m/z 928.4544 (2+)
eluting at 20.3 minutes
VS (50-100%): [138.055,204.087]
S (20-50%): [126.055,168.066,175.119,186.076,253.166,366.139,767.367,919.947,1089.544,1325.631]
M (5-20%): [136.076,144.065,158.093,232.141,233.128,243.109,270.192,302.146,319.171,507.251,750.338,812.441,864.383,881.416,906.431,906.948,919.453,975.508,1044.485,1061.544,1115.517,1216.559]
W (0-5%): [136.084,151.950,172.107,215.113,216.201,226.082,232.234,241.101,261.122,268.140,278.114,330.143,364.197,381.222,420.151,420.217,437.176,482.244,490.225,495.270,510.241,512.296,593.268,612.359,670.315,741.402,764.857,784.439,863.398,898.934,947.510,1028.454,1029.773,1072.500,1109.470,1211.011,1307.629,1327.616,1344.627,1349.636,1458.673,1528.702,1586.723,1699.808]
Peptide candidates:
1. IRQNQTAYNPYSTSGR	very strong
Chemical formula: C78H122N26O27 | Calculated monoisotopic mass: 1854.8973 Da | Precursor mass error: -1.6 ppm | Share of listed intensity explained: 50% | Bonds covered: 14 of 15 | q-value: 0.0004 | Protein's organism: Dictyostelium discoideum | Order taken from the database: I1-R2
Peaks accounted for:
136.076	imm. Y
158.093	y1-NH3
175.119	y1
215.113	y2-NH3
232.141	y2
233.128	PY-CO internal
243.109	QN internal
253.166	b2-NH3
261.122	PY internal
270.192	b2
278.114	YN internal
302.146	y3-NH3
319.171	y3
381.222	b3-NH3
420.217	y4
490.225	y5-NH3
495.270	b4-NH3
507.251	y5
512.296	b4
670.315	y6
741.402	b6
750.338	y7-NH3
767.367	y7
784.439	a7
812.441	b7
863.398	y8-H2O
864.383	y8-NH3
881.416	y8
919.453	parent-H2O^2+
919.947	parent-NH3^2+
947.510	a8
975.508	b8
1044.485	y9
1061.544	a9
1072.500	b9-NH3
1089.544	b9
1115.517	y10
1216.559	y11
1327.616	y12-NH3
1344.627	y12
1349.636	b11
1458.673	y13
1586.723	y14

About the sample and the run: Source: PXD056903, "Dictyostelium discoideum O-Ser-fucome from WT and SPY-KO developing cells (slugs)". Organism: Dictyostelium discoideum. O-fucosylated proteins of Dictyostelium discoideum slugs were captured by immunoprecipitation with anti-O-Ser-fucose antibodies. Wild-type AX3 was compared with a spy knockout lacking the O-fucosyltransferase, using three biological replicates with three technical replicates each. Sample details: strain: AX3; genotype: wild type; treatment: immunoprecipitation with anti-O-Ser-fucose antibody; extract: anti-FOS immunoprecipitate. Digestion of the proteins employed trypsin. Acquisition: HCD on Q Exactive Plus.